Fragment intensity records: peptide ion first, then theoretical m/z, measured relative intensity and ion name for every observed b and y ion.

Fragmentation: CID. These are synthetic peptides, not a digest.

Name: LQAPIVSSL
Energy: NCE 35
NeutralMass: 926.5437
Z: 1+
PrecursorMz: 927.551
mz: [313.19, 405.23, 410.24, 523.32, 615.37, 622.39, 686.41, 709.42, 796.46, 814.47]
y: [4, 2, 2, 18, 100, 71, 71, 40, 52, 12]
assignment: ["b3", "y4", "b4", "b5", "y6", "b6", "y7", "b7", "b8", "y8"]

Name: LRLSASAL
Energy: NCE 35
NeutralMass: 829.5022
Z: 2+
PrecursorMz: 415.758
mz: [132.10, 203.14, 270.19, 290.17, 350.21, 359.22, 361.21, 383.28, 470.31, 541.35, 561.32, 628.38, 699.41]
y: [20, 12, 8, 6, 37, 1, 3, 3, 4, 15, 8, 22, 100]
assignment: ["y1", "y2", "b2", "y3", "b7^2+", "y7^2+", "y4", "b3", "b4", "b5", "y6", "b6", "b7"]

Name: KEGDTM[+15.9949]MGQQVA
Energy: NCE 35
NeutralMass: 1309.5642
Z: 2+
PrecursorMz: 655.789
mz: [317.18, 430.19, 445.24, 497.70, 502.26, 531.24, 561.73, 611.27, 633.30, 678.28, 780.34, 809.32, 866.34, 881.39, 994.40, 996.41, 1053.43, 1122.46]
y: [4, 5, 3, 4, 3, 5, 43, 100, 8, 12, 3, 15, 6, 3, 18, 2, 3, 16]
assignment: ["y3", "b4", "y4", "b9^2+", "y5", "b5", "b10^2+", "b11^2+", "y6", "b6", "y7", "b7", "b8", "y8", "b9", "y9", "y10", "b10"]

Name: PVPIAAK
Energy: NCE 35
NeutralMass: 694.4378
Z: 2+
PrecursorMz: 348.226
mz: [197.13, 250.17, 499.32, 549.34, 598.39]
y: [47, 5, 100, 1, 2]
assignment: ["b2", "y5^2+", "y5", "b6", "y6"]

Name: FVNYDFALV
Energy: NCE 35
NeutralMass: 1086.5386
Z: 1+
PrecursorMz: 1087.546
mz: [524.25, 639.28, 727.37, 786.35, 841.41, 857.38, 970.47]
y: [2, 6, 1, 10, 4, 37, 100]
assignment: ["b4", "b5", "y6", "b6", "y7", "b7", "b8"]

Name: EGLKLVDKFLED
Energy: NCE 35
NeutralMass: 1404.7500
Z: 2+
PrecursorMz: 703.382
mz: [263.09, 300.16, 376.17, 428.25, 489.76, 515.80, 523.24, 541.33, 553.81, 572.34, 610.35, 636.86, 638.86, 640.40, 651.33, 755.43, 766.36, 865.43, 883.52, 978.51, 1030.59, 1106.61, 1143.68]
y: [9, 6, 9, 12, 3, 6, 55, 27, 39, 33, 18, 55, 88, 45, 64, 45, 64, 100, 30, 79, 27, 15, 45]
assignment: ["y2", "b3", "y3", "b4", "y8^2+", "b9^2+", "y4", "b5", "y9^2+", "b10^2+", "y10^2+", "b11^2+", "y11^2+", "b6", "y5", "b7", "y6", "y7", "b8", "y8", "b9", "y9", "b10"]

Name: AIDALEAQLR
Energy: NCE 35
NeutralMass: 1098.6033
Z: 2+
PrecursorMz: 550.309
mz: [175.12, 185.13, 288.20, 371.19, 400.73, 416.26, 458.25, 484.28, 487.30, 514.79, 613.32, 684.36, 800.46, 812.41, 915.49, 925.50]
y: [43, 29, 73, 2, 1, 100, 81, 5, 2, 19, 1, 41, 1, 43, 73, 65]
assignment: ["y1", "b2", "y2", "b4", "y7^2+", "y3", "y8^2+", "b5", "y4", "y9^2+", "b6", "b7", "y7", "b8", "y8", "b9"]

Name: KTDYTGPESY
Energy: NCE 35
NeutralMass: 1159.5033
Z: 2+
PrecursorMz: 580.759
mz: [182.08, 230.15, 269.11, 345.18, 382.18, 398.16, 446.71, 490.22, 495.21, 508.24, 552.23, 609.29, 653.28, 666.31, 763.36, 816.34, 892.40, 931.37, 979.44]
y: [23, 2, 54, 7, 2, 2, 4, 50, 24, 39, 51, 53, 39, 26, 3, 7, 100, 4, 67]
assignment: ["y1", "b2", "y2", "b3", "b7^2+", "y3", "b8^2+", "b9^2+", "y4", "b4", "y5", "b5", "y6", "b6", "b7", "y7", "b8", "y8", "b9"]

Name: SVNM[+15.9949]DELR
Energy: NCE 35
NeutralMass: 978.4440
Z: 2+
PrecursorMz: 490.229
mz: [175.12, 187.11, 288.20, 301.15, 397.18, 417.25, 446.71, 448.19, 532.27, 563.21, 679.31, 692.26, 793.35, 805.34]
y: [3, 10, 7, 2, 100, 3, 3, 4, 10, 2, 7, 2, 66, 2]
assignment: ["y1", "b2", "y2", "b3", "y6^2+", "y3", "y7^2+", "b4", "y4", "b5", "y5", "b6", "y6", "b7"]

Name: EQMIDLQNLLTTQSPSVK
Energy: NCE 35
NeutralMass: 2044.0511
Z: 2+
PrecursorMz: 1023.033
mz: [333.21, 389.15, 430.27, 502.23, 517.30, 617.26, 645.36, 730.34, 746.40, 828.96, 847.45, 858.40, 894.48, 958.51, 960.54, 972.45, 1073.62, 1085.53, 1187.66, 1198.61, 1299.66, 1315.72, 1400.71, 1428.81, 1528.77, 1543.83, 1615.80, 1656.92, 1787.96, 1898.95]
y: [1, 3, 33, 4, 34, 6, 18, 10, 53, 2, 100, 9, 6, 2, 70, 8, 25, 23, 54, 26, 18, 43, 7, 18, 15, 38, 19, 7, 3, 4]
assignment: ["y3", "b3", "y4", "b4", "y5", "b5", "y6", "b6", "y7", "y15^2+", "y8", "b7", "y16^2+", "y17^2+", "y9", "b8", "y10", "b9", "y11", "b10", "b11", "y12", "b12", "y13", "b13", "y14", "b14", "y15", "y16", "b17"]

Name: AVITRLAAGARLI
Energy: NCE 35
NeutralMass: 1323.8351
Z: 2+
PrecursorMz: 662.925
mz: [385.24, 401.29, 427.27, 472.32, 521.33, 529.35, 541.35, 577.87, 597.38, 600.38, 627.41, 654.43, 671.42, 725.47, 784.50, 796.50, 853.53, 924.56]
y: [5, 5, 2, 5, 5, 14, 100, 5, 28, 19, 5, 23, 21, 19, 28, 16, 5, 14]
assignment: ["b4", "y3", "b9^2+", "y4", "y10^2+", "y5", "b5", "y11^2+", "b12^2+", "y6", "y12^2+", "b6", "y7", "b7", "y8", "b8", "b9", "b10"]